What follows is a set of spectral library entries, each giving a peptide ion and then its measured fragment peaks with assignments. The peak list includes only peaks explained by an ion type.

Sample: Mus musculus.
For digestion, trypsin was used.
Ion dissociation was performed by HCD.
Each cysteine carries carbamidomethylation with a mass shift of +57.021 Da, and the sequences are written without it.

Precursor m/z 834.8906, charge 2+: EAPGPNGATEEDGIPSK
m/z: 127.087, rel_int: 3, assignment: internal-PG-CO
m/z: 129.102, rel_int: 10, assignment: y1-H2O
m/z: 130.086, rel_int: 6, assignment: y1-NH3
m/z: 147.113, rel_int: 17, assignment: y1
m/z: 155.082, rel_int: 11, assignment: internal-PG
m/z: 157.097, rel_int: 4, assignment: internal-PS-CO
m/z: 167.081, rel_int: 3, assignment: internal-PS-H2O
m/z: 173.092, rel_int: 5, assignment: a2
m/z: 184.108, rel_int: 2, assignment: internal-PN-CO
m/z: 185.092, rel_int: 8, assignment: internal-PS
m/z: 201.087, rel_int: 3, assignment: b2
m/z: 212.103, rel_int: 7, assignment: internal-PN
m/z: 216.134, rel_int: 5, assignment: y2-H2O
m/z: 234.145, rel_int: 18, assignment: y2
m/z: 269.124, rel_int: 5, assignment: internal-GPN
m/z: 280.129, rel_int: 4, assignment: b3-H2O
m/z: 313.187, rel_int: 9, assignment: y3-H2O
m/z: 331.197, rel_int: 100, assignment: y3
m/z: 340.161, rel_int: 3, assignment: internal-PNGA
m/z: 366.177, rel_int: 8, assignment: internal-PGPN
m/z: 423.198, rel_int: 4, assignment: internal-PGPNG
m/z: 494.236, rel_int: 5, assignment: internal-PGPNGA
m/z: 501.303, rel_int: 8, assignment: y5
m/z: 616.330, rel_int: 3, assignment: y6
m/z: 648.807, rel_int: 2, assignment: y13-H2O(2+)
m/z: 657.811, rel_int: 8, assignment: y13(2+)
m/z: 686.322, rel_int: 2, assignment: y14(2+)
m/z: 726.338, rel_int: 3, assignment: y15-NH3(2+)
m/z: 734.849, rel_int: 17, assignment: y15(2+)
m/z: 745.369, rel_int: 2, assignment: y7
m/z: 874.417, rel_int: 3, assignment: y8
m/z: 975.465, rel_int: 7, assignment: y9
m/z: 1046.496, rel_int: 3, assignment: y10
m/z: 1103.523, rel_int: 8, assignment: y11
m/z: 1217.567, rel_int: 5, assignment: y12
m/z: 1371.642, rel_int: 3, assignment: y14
Probability correct: 0.99

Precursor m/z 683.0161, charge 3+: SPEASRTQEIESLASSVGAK
m/z: 101.071, rel_int: 13, assignment: imm Q
m/z: 102.055, rel_int: 41, assignment: imm E
m/z: 129.102, rel_int: 79, assignment: y1-H2O
m/z: 130.086, rel_int: 39, assignment: y1-NH3
m/z: 147.113, rel_int: 60, assignment: y1
m/z: 157.097, rel_int: 93, assignment: a2
m/z: 185.092, rel_int: 72, assignment: b2
m/z: 199.108, rel_int: 23, assignment: internal-PE-CO
m/z: 201.124, rel_int: 17, assignment: y2-NH3
m/z: 218.150, rel_int: 20, assignment: y2
m/z: 227.103, rel_int: 26, assignment: internal-PE
m/z: 275.171, rel_int: 71, assignment: y3
m/z: 296.125, rel_int: 14, assignment: b3-H2O
m/z: 314.135, rel_int: 30, assignment: b3
m/z: 374.240, rel_int: 28, assignment: y4
m/z: 385.172, rel_int: 11, assignment: b4
m/z: 461.272, rel_int: 30, assignment: y5
m/z: 493.730, rel_int: 46, assignment: b9(2+)
m/z: 548.305, rel_int: 60, assignment: y6
m/z: 605.786, rel_int: 11, assignment: b11-H2O(2+)
m/z: 614.794, rel_int: 14, assignment: b11(2+)
m/z: 619.341, rel_int: 100, assignment: y7
m/z: 732.424, rel_int: 30, assignment: y8
m/z: 819.457, rel_int: 70, assignment: y9
m/z: 831.936, rel_int: 20, assignment: y16(2+)
m/z: 857.411, rel_int: 15, assignment: b8
m/z: 858.949, rel_int: 10, assignment: y17-NH3(2+)
m/z: 867.455, rel_int: 44, assignment: y17(2+)
m/z: 915.453, rel_int: 21, assignment: b18(2+)
m/z: 922.974, rel_int: 16, assignment: y18-H2O(2+)
m/z: 923.474, rel_int: 21, assignment: y18-H2O(2+)+i
m/z: 930.492, rel_int: 11, assignment: y10-H2O
m/z: 931.976, rel_int: 46, assignment: y18(2+)
m/z: 948.500, rel_int: 55, assignment: y10
m/z: 958.455, rel_int: 23, assignment: a9
m/z: 986.454, rel_int: 93, assignment: b9
m/z: 1099.536, rel_int: 11, assignment: b10
Probability correct: 0.99

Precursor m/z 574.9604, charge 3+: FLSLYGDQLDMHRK
m/z: 101.071, rel_int: 4, assignment: imm Q
m/z: 104.053, rel_int: 2, assignment: imm M
m/z: 110.072, rel_int: 7, assignment: imm H
m/z: 120.081, rel_int: 100, assignment: imm F
m/z: 129.102, rel_int: 14, assignment: y1-H2O
m/z: 130.086, rel_int: 5, assignment: y1-NH3
m/z: 136.076, rel_int: 46, assignment: imm Y
m/z: 147.113, rel_int: 6, assignment: y1
m/z: 173.056, rel_int: 2, assignment: internal-GD
m/z: 173.129, rel_int: 31, assignment: internal-LS-CO
m/z: 201.124, rel_int: 11, assignment: internal-LS
m/z: 221.092, rel_int: 3, assignment: internal-YG
m/z: 233.165, rel_int: 43, assignment: a2
m/z: 244.093, rel_int: 2, assignment: internal-DQ
m/z: 249.160, rel_int: 4, assignment: internal-LY-CO
m/z: 261.160, rel_int: 12, assignment: b2
m/z: 277.155, rel_int: 2, assignment: internal-LY
m/z: 286.160, rel_int: 1, assignment: y4(2+)
m/z: 286.187, rel_int: 2, assignment: y2-NH3
m/z: 301.114, rel_int: 3, assignment: internal-GDQ
m/z: 303.214, rel_int: 5, assignment: y2
m/z: 330.181, rel_int: 5, assignment: b3-H2O
m/z: 336.119, rel_int: 6, assignment: internal-YGD
m/z: 346.177, rel_int: 2, assignment: internal-SLY-H2O
m/z: 348.191, rel_int: 3, assignment: b3
m/z: 364.186, rel_int: 2, assignment: internal-SLY
m/z: 440.273, rel_int: 6, assignment: y3
m/z: 455.239, rel_int: 3, assignment: y7-H2O(2+)
m/z: 455.732, rel_int: 5, assignment: y7-NH3(2+)
m/z: 464.176, rel_int: 2, assignment: internal-YGDQ
m/z: 464.246, rel_int: 3, assignment: y7(2+)
m/z: 550.269, rel_int: 5, assignment: y9(2+)
m/z: 554.288, rel_int: 1, assignment: y4-NH3
m/z: 571.313, rel_int: 14, assignment: y4
m/z: 623.293, rel_int: 2, assignment: y10-NH3(2+)
m/z: 631.800, rel_int: 9, assignment: y10(2+)
m/z: 686.340, rel_int: 13, assignment: y5
m/z: 731.859, rel_int: 2, assignment: y12(2+)
m/z: 799.428, rel_int: 9, assignment: y6
m/z: 910.459, rel_int: 3, assignment: y7-NH3
m/z: 927.484, rel_int: 7, assignment: y7
m/z: 1042.510, rel_int: 3, assignment: y8
m/z: 1099.532, rel_int: 10, assignment: y9
m/z: 1262.594, rel_int: 4, assignment: y10
Probability correct: 0.99